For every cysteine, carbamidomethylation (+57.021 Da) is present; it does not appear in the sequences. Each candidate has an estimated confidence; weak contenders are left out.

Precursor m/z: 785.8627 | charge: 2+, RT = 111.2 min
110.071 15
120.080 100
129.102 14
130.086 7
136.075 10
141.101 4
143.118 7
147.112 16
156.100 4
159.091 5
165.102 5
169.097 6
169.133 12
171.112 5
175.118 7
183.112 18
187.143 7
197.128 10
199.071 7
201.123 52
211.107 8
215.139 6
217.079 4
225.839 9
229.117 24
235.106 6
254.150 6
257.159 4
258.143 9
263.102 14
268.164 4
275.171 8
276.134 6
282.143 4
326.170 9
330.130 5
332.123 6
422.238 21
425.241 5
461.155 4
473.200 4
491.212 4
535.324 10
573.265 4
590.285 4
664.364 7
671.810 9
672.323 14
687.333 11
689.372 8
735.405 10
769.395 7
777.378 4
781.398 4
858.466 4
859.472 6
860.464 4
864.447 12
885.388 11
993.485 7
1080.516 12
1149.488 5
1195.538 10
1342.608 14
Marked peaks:
* 120.080 = immonium F
* 129.102 = y1-H2O
* 130.086 = y1-NH3
* 147.112 = y1
* 199.071 = internal-SE-H2O
* 201.123 = a2
* 211.107 = b2-H2O
* 217.079 = internal-SE
* 229.117 = b2
* 235.106 = internal-FD-CO
* 257.159 = y2-H2O
* 258.143 = y2-NH3
* 263.102 = internal-FD
* 275.171 = y2
* 276.134 = internal-FQ
* 330.130 = internal-EEA
* 422.238 = y3
* 473.200 = b4-H2O
* 491.212 = b4
* 535.324 = y4
* 664.364 = y5
* 671.810 = y11^2
* 735.405 = y6
* 864.447 = y7
* 993.485 = y8
* 1080.516 = y9
* 1149.488 = b10
* 1195.538 = y10
* 1342.608 = y11
Leading candidate: EVFDSEEAEIFQK
Confidence: 99%
Modifications: none
Share of listed intensity explained: 62%
Bond coverage: 11 of 12
Observed mass: 1569.711 Da
Cleavage: one end was not made by the enzyme

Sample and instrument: The sample under study is from Homo sapiens. The sample: strain: Expi293F; material: purified recombinant PBAF complex bound to acetylated nucleosome; treatment: DSS cross-linking with ADP-BeF3. Digested with trypsin. The instrument was Q Exactive, and the fragmentation method was HCD.